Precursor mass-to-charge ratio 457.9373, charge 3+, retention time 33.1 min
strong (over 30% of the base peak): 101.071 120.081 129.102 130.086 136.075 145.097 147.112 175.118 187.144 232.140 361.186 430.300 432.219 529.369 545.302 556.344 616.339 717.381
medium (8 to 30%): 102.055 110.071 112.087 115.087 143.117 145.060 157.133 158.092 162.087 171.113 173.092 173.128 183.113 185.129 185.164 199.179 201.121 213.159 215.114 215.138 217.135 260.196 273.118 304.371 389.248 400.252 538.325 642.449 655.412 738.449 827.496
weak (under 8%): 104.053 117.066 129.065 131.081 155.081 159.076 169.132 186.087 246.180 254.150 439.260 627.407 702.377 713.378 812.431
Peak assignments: {"y1": 175.118, "y2": 232.140, "y3": 361.186, "y4": 432.219, "y5": 545.302, "y6": 616.339, "y7": 717.381, "b6": 556.344, "b7": 655.412, "b9": 827.496, "y1-NH3": 158.092, "y2-NH3": 215.114, "b3-H2O++": 120.081, "b5-H2O": 439.260, "b8-H2O": 738.449, "internal-GA-CO": 101.071, "internal-GA": 129.065, "internal-AS-CO": 131.081, "internal-TA-CO": 145.097, "internal-TA-H2O": 155.081, "internal-AI-CO": 157.133, "internal-AS": 159.076, "internal-TA": 173.092, "internal-SL-CO": 173.128, "internal-SL-H2O": 183.113, "internal-AI": 185.129, "internal-LV-CO": 185.164, "internal-SL": 201.121, "internal-LV": 213.159, "imm. E": 102.055, "imm. R-NH3": 112.087}
Interpretation: KGASLVVTAIAEGR, 0.99
Elemental formula: C59H106N18O19
Bonds covered: 8 of 13
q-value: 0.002
Residues whose order the peaks leave open: K1-V6

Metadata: Sample origin: Prorocentrum donghaiense. The sample: material: cells (field phytoplankton); setting: coastal sea, dinoflagellate bloom area; extract: tryptic peptides, high-pH reversed-phase fraction. Proteins were cut into peptides with trypsin. MS instrument: Q Exactive HF | fragmentation: HCD.